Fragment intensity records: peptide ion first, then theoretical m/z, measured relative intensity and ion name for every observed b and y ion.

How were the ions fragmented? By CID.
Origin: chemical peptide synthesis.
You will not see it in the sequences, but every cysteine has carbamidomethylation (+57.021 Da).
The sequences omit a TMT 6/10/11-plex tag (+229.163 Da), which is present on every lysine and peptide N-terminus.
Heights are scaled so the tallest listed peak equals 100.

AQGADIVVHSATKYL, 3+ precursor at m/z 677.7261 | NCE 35
```text
301.207/6 [b1],
429.266/7 [b2],
486.287/6 [b3],
524.803/37 [y7 2+],
557.324/14 [b4],
560.819/64 [b9 2+],
574.337/99 [y8 2+],
604.335/63 [b10 2+],
623.871/4 [y9 2+],
639.854/16 [b11 2+],
652.423/20 [y3],
690.378/7 [b12 2+],
753.471/47 [y4],
785.435/53 [b6],
801.956/3 [y13 2+],
824.508/53 [y5],
865.986/1 [y14 2+],
884.504/71 [b7],
911.540/99 [y6],
983.572/100 [b8],
1048.599/36 [y7],
1147.667/7 [y8]
```

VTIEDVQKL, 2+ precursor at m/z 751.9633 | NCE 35
```text
329.239/27 [b1],
430.286/21 [b2],
480.782/1 [y6 2+],
489.360/19 [y2],
543.370/16 [b3],
617.418/20 [y3],
672.413/47 [b4],
686.416/82 [b8 2+],
716.487/92 [y4],
787.440/100 [b5],
831.514/28 [y5],
886.508/19 [b6],
960.556/35 [y6],
1014.567/14 [b7],
1073.640/21 [y7],
1174.688/61 [y8]
```

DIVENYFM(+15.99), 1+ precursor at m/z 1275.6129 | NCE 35
```text
458.281/11 [b2],
557.350/21 [b3],
686.392/34 [b4],
800.435/45 [b5],
931.423/2 [y7],
963.498/100 [b6],
1110.567/97 [b7]
```

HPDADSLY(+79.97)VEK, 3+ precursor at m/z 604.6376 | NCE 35
```text
290.158/5 [b3 2+],
302.697/3 [y3 2+],
325.677/3 [b4 2+],
367.229/20 [b1],
376.276/93 [y1],
383.190/21 [b5 2+],
424.212/4 [y4 2+],
426.706/57 [b6 2+],
464.282/2 [b2],
480.754/28 [y5 2+],
483.248/22 [b7 2+],
505.318/100 [y2],
524.270/25 [y6 2+],
579.309/18 [b3],
581.783/10 [y7 2+],
604.387/1 [y3],
617.302/4 [y8 2+],
650.346/5 [b4],
654.297/54 [b9 2+],
674.815/2 [y9 2+],
718.818/32 [b10 2+],
723.342/19 [y10 2+],
765.373/27 [b5],
847.416/62 [y4],
852.405/21 [b6],
960.500/3 [y5],
965.489/10 [b7],
1047.532/3 [y6],
1208.519/2 [b8]
```

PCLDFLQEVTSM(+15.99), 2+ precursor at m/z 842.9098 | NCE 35
```text
253.085/13 [y2],
354.133/33 [y3],
453.201/9 [y4],
487.254/2 [b2],
582.244/15 [y5],
600.338/4 [b3],
710.303/20 [y6],
715.365/9 [b4],
823.387/11 [y7],
862.433/13 [b5],
970.455/2 [y8],
975.517/30 [b6],
1085.482/2 [y9],
1103.576/33 [b7],
1232.618/24 [b8],
1331.687/100 [b9],
1432.734/41 [b10],
1519.766/7 [b11]
```

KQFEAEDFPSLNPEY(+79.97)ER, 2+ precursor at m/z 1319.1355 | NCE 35
```text
547.191/7 [y3],
587.428/16 [b1],
666.287/2 [y10 2+],
676.234/5 [y4],
715.487/13 [b2],
727.390/2 [b8 2+],
773.287/40 [y5],
819.432/1 [b10 2+],
823.840/1 [y13 2+],
862.555/11 [b3],
887.329/26 [y6],
888.362/8 [y14 2+],
932.996/6 [b12 2+],
961.896/5 [y15 2+],
981.522/3 [b13 2+],
991.598/31 [b4],
1000.414/16 [y7],
1025.925/5 [y16 2+],
1046.044/2 [b14 2+],
1062.635/12 [b5],
1087.446/66 [y8],
1167.558/9 [b15 2+],
1184.498/55 [y9],
1191.677/42 [b6],
1232.080/11 [b16 2+],
1306.704/100 [b7],
1331.567/42 [y10],
1446.594/10 [y11],
1453.773/43 [b8],
1550.826/5 [b9],
1575.636/3 [y12],
1637.858/4 [b10],
1646.673/12 [y13],
1750.942/12 [b11],
1775.716/2 [y14],
1864.984/23 [b12],
1922.784/5 [y15],
1962.037/1 [b13]
```

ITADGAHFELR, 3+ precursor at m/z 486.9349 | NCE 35
```text
175.119/4 [y1],
288.203/43 [y2],
343.254/3 [b1],
351.190/58 [y5 2+],
386.709/5 [y6 2+],
415.219/100 [y7 2+],
417.246/10 [y3],
444.302/4 [b2],
448.245/39 [b7 2+],
472.733/15 [y8 2+],
508.251/7 [y9 2+],
515.339/5 [b3],
521.780/12 [b8 2+],
558.775/5 [y10 2+],
564.314/47 [y4],
586.301/69 [b9 2+],
630.366/68 [b4],
642.843/12 [b10 2+],
687.387/13 [b5],
701.373/10 [y5],
758.425/33 [b6],
829.432/2 [y7]
```

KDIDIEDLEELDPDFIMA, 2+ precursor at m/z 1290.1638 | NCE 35
```text
587.428/4 [b1],
693.328/10 [y6],
702.455/12 [b2],
765.427/14 [b9 2+],
808.355/2 [y7],
815.539/4 [b3],
829.948/30 [b10 2+],
886.490/17 [b11 2+],
921.439/2 [y8],
930.566/24 [b4],
944.004/100 [b12 2+],
992.530/3 [b13 2+],
1043.650/7 [b5],
1050.481/38 [y9],
1123.578/16 [b15 2+],
1172.693/12 [b6],
1179.524/2 [y10],
1180.120/36 [b16 2+],
1245.640/25 [b17 2+],
1400.804/6 [b8],
1529.846/10 [b9],
1649.761/1 [y14],
1658.889/9 [b10],
1771.973/13 [b11],
1887.000/35 [b12]
```

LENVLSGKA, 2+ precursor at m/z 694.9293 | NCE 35
```text
343.254/57 [b1],
352.729/2 [y5 2+],
402.263/2 [y6 2+],
447.313/9 [y2],
459.285/3 [y7 2+],
472.297/56 [b2],
504.334/41 [y3],
523.806/3 [y8 2+],
586.340/67 [b3],
591.366/81 [y4],
650.405/72 [b8 2+],
685.408/100 [b4],
704.450/60 [y5],
798.492/46 [b5],
803.519/26 [y6],
885.524/27 [b6],
917.562/56 [y7],
942.546/7 [b7],
1046.604/50 [y8]
```

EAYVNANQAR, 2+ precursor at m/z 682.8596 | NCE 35
```text
246.156/3 [y2],
280.151/1 [y5 2+],
359.213/68 [b1],
374.215/6 [y3],
430.250/57 [b2],
488.258/10 [y4],
559.295/20 [y5],
593.313/99 [b3],
673.338/42 [y6],
692.382/58 [b4],
772.406/48 [y7],
806.425/51 [b5],
877.462/41 [b6],
935.469/65 [y8],
991.505/28 [b7],
1006.506/100 [y9],
1119.563/22 [b8],
1190.600/30 [b9]
```